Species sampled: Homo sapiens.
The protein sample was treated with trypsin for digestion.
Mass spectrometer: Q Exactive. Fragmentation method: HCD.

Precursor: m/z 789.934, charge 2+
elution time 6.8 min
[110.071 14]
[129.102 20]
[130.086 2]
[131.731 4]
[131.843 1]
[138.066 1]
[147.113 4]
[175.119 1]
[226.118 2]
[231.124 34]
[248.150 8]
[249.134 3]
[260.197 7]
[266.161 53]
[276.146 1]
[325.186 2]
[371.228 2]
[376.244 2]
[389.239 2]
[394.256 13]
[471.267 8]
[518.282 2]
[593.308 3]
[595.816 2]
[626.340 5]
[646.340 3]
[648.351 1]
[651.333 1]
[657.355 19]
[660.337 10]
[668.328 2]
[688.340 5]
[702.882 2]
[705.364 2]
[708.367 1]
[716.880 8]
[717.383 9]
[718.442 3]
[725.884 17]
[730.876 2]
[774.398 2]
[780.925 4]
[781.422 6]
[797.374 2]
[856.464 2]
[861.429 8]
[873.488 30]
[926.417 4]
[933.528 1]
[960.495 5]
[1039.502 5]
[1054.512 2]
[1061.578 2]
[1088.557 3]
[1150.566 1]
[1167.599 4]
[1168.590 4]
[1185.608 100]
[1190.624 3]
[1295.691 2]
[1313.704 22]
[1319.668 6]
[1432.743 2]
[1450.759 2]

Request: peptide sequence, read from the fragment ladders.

The neutral mass is 1577.853 Da for the 2+ precursor at m/z 789.934.

y series from the C-terminal end, starting value H2O + H+ (19.018):
y1 147.113: +128.095 = K
y2 260.197: +113.084 = L/I
y3 389.239: +129.042 = E
y4 518.282: +129.043 = E
y5 646.340: +128.058 = Q
y6 774.398: +128.058 = Q
y7 861.429: +87.031 = S
y8 960.495: +99.066 = V
y9 1088.557: +128.062 = Q
y10 1185.608: +97.051 = P
y11 1313.704: +128.096 = K
y12 1450.759: +137.055 = H
Mass difference, last y ion to MH+: 128.10 = K

For the b series, read from the N-terminus and start from a proton (1.007):
b2 266.161: +265.154 = perhaps H + K (order unknown)
b3 394.256: +128.095 = K
b? 933.528: +539.272 = a stretch that the mass alone does not identify
b? 1061.578: +128.050 = Q
b? 1190.624: +129.046 = E
b? 1319.668: +129.044 = E
b? 1432.743: +113.075 = L/I
From the last b ion up to MH+ less water: 128.11 = K

Result: KHKPQVSQQEELK, 1577.853 Da (calculated). Note that the steps do not separate L from I.

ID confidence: near certain, 99%
Peaks accounted for: 110.071 (imm H) | 129.102 (y1-H2O) | 130.086 (y1-NH3) | 147.113 (y1) | 226.118 (internal PQ) | 248.150 (b2-H2O) | 249.134 (b2-NH3) | 260.197 (y2) | 266.161 (b2) | 325.186 (internal PQV) | 371.228 (y3-H2O) | 376.244 (b3-H2O) | 389.239 (y3) | 394.256 (b3) | 518.282 (y4) | 593.308 (y10 2+) | 595.816 (b10 2+) | 646.340 (y5) | 648.351 (y11-H2O 2+) | 651.333 (b11-H2O 2+) | 657.355 (y11 2+) | 660.337 (b11 2+) | 708.367 (b12-NH3 2+) | 716.880 (b12 2+) | 717.383 (b12 2+ isotope) | 725.884 (y12 2+) | 774.398 (y6) | 780.925 (precursor-H2O 2+) | 781.422 (precursor-NH3 2+) | 861.429 (y7) | 933.528 (b8) | 960.495 (y8) | 1061.578 (b9) | 1088.557 (y9) | 1167.599 (y10-H2O) | 1168.590 (y10-NH3) | 1185.608 (y10) | 1190.624 (b10) | 1295.691 (y11-H2O) | 1313.704 (y11) | 1319.668 (b11) | 1432.743 (b12) | 1450.759 (y12)